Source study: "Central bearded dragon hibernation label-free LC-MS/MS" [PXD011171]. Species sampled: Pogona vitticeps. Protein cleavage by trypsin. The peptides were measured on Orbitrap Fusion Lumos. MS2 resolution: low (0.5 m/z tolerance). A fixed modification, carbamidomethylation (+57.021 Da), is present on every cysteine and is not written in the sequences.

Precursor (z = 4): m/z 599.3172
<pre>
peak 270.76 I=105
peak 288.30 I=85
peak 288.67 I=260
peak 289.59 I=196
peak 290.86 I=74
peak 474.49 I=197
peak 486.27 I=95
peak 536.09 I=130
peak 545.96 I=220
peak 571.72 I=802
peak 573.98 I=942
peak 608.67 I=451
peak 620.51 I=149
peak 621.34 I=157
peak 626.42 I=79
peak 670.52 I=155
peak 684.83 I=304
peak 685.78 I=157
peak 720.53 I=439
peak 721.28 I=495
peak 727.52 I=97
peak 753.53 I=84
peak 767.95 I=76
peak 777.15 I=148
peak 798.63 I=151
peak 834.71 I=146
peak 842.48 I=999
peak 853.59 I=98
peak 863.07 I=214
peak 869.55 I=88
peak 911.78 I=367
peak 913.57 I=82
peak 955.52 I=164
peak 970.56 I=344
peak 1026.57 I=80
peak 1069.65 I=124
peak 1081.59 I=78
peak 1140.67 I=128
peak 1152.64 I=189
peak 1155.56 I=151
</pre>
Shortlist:
#1 ARDMVPGDIAEVAVGDKVPADIR | firm, 99%
Theoretical neutral mass: 2393.2373 Da
Share of listed intensity explained: 49%
Cleavages seen: 12 of 22
Measured neutral mass: 2393.240 Da
Residues the ladder does not order: A1-V5, P6-G7, K17-D21, I22-R23
Fragment annotation: 842.48 -> b8, 720.53 -> y14++, 911.78 -> y18++, 970.56 -> y9, 684.83 -> y13++ or y20+++, 863.07 -> b17++ or y17++, 474.49 -> y4 or b4, 955.52 -> b9, 670.52 -> y6 or b6, 1155.56 -> b11, 798.63 -> y7, 620.51 -> y12++, 777.15 -> y15++, 834.71 -> y16++, 1140.67 -> y11, 1069.65 -> y10, 727.52 -> b7, 288.30 -> y2, 913.57 -> y8, 1026.57 -> b10, 767.95 -> y15-H2O++